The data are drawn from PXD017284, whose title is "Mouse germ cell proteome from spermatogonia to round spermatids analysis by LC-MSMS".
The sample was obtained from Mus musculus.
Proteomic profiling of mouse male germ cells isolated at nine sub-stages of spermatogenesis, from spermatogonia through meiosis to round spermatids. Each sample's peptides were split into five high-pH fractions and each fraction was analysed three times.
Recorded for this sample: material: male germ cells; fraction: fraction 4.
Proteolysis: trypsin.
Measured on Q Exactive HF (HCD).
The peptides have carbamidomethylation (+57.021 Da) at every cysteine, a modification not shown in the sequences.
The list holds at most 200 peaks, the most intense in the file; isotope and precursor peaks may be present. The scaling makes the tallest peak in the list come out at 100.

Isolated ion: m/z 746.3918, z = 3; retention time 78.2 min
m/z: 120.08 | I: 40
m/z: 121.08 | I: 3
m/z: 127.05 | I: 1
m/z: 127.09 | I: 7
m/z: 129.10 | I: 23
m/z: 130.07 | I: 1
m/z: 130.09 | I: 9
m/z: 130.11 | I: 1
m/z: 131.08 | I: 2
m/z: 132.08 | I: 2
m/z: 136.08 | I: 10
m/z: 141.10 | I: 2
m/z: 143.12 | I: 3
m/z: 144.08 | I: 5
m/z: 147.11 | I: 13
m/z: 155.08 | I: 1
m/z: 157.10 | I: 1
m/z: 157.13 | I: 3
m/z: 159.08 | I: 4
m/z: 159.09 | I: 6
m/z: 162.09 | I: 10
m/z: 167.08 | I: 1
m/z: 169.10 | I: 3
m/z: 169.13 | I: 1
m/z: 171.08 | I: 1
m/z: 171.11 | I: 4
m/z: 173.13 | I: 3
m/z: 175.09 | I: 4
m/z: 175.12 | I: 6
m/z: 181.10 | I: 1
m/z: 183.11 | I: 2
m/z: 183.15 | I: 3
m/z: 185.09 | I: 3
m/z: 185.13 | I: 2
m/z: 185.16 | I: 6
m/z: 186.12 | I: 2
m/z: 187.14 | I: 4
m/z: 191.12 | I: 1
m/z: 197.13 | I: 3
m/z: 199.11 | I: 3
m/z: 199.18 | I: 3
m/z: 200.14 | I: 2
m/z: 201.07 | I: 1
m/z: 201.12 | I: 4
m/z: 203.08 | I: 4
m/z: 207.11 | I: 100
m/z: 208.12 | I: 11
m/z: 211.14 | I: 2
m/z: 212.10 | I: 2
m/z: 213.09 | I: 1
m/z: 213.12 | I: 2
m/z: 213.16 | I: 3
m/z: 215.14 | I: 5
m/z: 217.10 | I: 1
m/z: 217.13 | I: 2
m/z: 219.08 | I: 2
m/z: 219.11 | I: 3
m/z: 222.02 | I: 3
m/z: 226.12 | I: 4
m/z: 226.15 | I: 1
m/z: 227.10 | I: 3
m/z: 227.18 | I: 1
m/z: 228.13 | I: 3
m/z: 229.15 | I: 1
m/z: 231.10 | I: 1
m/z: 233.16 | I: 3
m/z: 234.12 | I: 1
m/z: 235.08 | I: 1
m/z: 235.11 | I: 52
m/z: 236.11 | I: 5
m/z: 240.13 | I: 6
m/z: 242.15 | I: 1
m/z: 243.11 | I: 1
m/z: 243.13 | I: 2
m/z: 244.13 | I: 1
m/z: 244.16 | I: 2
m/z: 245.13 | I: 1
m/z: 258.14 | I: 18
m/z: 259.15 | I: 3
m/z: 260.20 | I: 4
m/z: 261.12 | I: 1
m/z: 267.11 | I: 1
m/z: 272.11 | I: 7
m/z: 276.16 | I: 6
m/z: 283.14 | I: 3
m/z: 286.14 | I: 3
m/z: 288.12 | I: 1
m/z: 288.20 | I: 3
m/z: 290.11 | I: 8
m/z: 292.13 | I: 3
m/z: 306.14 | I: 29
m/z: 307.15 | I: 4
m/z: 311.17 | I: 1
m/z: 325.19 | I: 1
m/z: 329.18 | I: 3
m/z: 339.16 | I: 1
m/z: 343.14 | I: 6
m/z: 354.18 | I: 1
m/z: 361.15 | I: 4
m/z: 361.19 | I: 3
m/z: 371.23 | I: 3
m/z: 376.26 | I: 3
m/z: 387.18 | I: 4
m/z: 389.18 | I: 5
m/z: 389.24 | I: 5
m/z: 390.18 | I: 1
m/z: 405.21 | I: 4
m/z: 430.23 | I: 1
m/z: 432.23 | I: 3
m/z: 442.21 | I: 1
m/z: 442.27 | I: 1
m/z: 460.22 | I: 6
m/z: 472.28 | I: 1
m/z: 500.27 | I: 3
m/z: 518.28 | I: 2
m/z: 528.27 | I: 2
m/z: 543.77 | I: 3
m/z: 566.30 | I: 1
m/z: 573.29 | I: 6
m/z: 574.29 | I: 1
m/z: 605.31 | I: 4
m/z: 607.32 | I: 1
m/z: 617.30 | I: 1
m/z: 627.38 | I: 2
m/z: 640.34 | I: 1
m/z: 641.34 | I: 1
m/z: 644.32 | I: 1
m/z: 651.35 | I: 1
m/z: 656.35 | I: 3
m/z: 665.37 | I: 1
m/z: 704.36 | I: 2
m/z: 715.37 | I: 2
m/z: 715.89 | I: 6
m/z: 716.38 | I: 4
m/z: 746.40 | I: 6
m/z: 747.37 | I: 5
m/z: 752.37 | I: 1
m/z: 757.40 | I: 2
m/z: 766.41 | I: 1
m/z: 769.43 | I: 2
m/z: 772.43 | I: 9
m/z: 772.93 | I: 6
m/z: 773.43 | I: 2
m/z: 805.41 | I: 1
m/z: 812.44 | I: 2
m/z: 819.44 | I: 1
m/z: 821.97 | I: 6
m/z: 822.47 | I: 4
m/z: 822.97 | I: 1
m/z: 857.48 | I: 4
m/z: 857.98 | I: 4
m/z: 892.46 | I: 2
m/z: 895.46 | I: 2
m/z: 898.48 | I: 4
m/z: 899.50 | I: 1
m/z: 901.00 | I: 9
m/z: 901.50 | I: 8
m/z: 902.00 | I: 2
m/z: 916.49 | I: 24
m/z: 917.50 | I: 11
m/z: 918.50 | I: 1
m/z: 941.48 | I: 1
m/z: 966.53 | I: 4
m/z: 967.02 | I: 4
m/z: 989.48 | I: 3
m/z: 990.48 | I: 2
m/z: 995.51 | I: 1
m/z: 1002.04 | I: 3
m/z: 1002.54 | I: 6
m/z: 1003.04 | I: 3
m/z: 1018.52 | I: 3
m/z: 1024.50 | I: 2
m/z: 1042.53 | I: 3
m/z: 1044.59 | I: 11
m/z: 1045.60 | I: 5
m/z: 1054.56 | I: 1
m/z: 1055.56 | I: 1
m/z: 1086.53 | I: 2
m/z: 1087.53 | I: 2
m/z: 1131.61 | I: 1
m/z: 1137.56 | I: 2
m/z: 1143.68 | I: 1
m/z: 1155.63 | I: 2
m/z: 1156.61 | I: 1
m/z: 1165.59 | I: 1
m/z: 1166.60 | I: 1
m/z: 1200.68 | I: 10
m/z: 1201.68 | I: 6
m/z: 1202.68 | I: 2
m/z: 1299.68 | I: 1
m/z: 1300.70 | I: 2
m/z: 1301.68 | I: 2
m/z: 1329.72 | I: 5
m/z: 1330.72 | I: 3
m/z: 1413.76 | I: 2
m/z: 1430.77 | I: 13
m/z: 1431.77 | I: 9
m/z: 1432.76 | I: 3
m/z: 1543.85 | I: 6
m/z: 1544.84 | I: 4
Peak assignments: 207.11 is a2 | 235.11 is b2 | 120.08 is immonium F | 306.14 is b3 | 916.49 is y8 | 129.10 is y1-H2O | 258.14 is y2-H2O | 147.11 is y1 | 1430.77 is y13 | 1044.59 is y9 | 208.12 is a2 13C | 917.50 is y8 13C | 1200.68 is y11 | 901.00 is y17^2 | 130.09 is y1-NH3 | 1431.77 is y13 13C | 772.43 is y14^2 | 901.50 is y17^2 13C | 290.11 is int(AMS) | 272.11 is int(AMS-H2O) | 1201.68 is y11 13C | 185.16 is int(VI-CO) | 715.89 is y13^2 | 1543.85 is y14 | 821.97 is y15^2 | 1002.54 is y19^2 13C | 772.93 is y14^2 13C | 276.16 is y2 | 389.18 is int(MSAV) | 1329.72 is y12 | 215.14 is int(IT) | 389.24 is y3 | 1045.60 is y9 13C | 236.11 is b2 13C | 159.08 is int(SA) | 307.15 is b3 13C | 175.09 is int(AM-CO) | 203.08 is int(AM) | 966.53 is y18^2 | 201.12 is int(LS) | 822.47 is y15^2 13C | 605.31 is y5 | 716.38 is y13^2 13C | 857.48 is y16^2 | 187.14 is int(IT-CO) | 171.11 is int(AV) | 1544.84 is y14 13C | 387.18 is int(TEGV) | 967.02 is y18^2 13C | 898.48 is y8-H2O | 857.98 is y16^2 13C | 197.13 is int(IT-H2O) | 500.27 is y4-H2O | 1002.04 is y19^2 | 199.11 is int(PT) | 143.12 is int(AV-CO) | 1330.72 is y12 13C | 213.16 is int(VI) | 371.23 is y3-H2O | 219.11 is int(FA) | 173.13 is int(LS-CO) | 656.35 is y12-H2O^2 | 286.14 is int(EGV) | 1432.76 is y13 13C2 | 121.08 is immonium F 13C | 259.15 is y2-H2O 13C | 243.13 is int(EL) | 773.43 is y14^2 13C2 | 219.08 is int(MS) | 518.28 is y4 | 183.11 is int(LS-H2O) | 528.27 is int(PTLSE) | 902.00 is y17^2 13C2 | 1202.68 is y11 13C2 | 131.08 is int(SA-CO) | 213.09 is int(TE-H2O) | 130.07 is y2-NH3^2 | 819.44 is y7 | 130.11 is y1-H2O 13C | 201.07 is int(MS-H2O) | 665.37 is y12^2 | 181.10 is int(PT-H2O) | 918.50 is y8 13C2 | 231.10 is int(TE) | 157.10 is int(GV) | 191.12 is int(FA-CO) | 822.97 is y15^2 13C2 | 217.10 is b2-H2O | 226.15 is int(KP)
Proposed peptide: SFAMSAVITEGVKPTLSELEK (prob. 99%)
Mass error: -5.6 ppm | Explained intensity: 70% | Bonds covered: 17 of 20 | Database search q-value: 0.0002 | Protein: Transcription elongation factor SPT5 (Supt5h, O55201) | Location: 373-393 | Organism: Mus musculus | Observed mass: 2236.154 Da | Residues whose order the peaks leave open: S1-F2, G11-V12, T15-L16